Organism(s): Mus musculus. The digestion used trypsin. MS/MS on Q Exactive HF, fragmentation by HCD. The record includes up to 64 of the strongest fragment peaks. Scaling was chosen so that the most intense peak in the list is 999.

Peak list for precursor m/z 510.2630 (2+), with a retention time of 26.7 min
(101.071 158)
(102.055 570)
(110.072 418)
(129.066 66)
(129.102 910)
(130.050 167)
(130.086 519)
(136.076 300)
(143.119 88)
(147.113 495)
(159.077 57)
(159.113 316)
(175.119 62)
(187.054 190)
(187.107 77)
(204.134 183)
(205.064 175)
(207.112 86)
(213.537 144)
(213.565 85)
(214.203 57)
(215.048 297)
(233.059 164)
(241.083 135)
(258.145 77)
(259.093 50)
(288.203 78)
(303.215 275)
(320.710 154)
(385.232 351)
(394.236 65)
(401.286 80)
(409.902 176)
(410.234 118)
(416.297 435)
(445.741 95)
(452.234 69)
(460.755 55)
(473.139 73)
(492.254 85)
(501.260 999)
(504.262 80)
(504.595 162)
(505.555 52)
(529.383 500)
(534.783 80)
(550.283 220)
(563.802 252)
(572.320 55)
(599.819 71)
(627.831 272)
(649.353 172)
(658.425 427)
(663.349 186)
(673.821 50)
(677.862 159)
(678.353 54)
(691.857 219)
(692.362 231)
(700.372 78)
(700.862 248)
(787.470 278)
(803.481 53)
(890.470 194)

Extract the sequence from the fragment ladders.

Precursor m/z = 510.2630, charge = 2+, neutral mass = 1018.511 Da.

From a start of water plus a proton (19.018), the y ions read from the C-terminal end:
y1 147.113: +128.095 = K
y2 303.215: +156.102 = R
y3 416.297: +113.082 = L/I
y4 529.383: +113.086 = L/I
y5 658.425: +129.042 = E
y6 787.470: +129.045 = E
y7 890.470: +103.000 = C
From the end of the y ladder to the whole peptide (MH+): 129.05 = E

The match is ECEEIIRK (calculated mass 1018.512 Da). The masses do not tell L from I, so that choice is not read from the ladders.

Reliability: 0.99
Peak labels: 102.055: a1; 129.102: y1-H2O; 130.086: y1-NH3; 147.113: y1; 205.064: a2; 215.048: b2-H2O; 233.059: b2; 241.083: int(EE-H2O); 259.093: int(EE); 303.215: y2; 320.710: y5-H2O++; 385.232: y6-H2O++; 394.236: y6++; 416.297: y3; 445.741: y7++; 473.139: b4-H2O; 501.260: parent-H2O++; 529.383: y4; 658.425: y5; 787.470: y6; 890.470: y7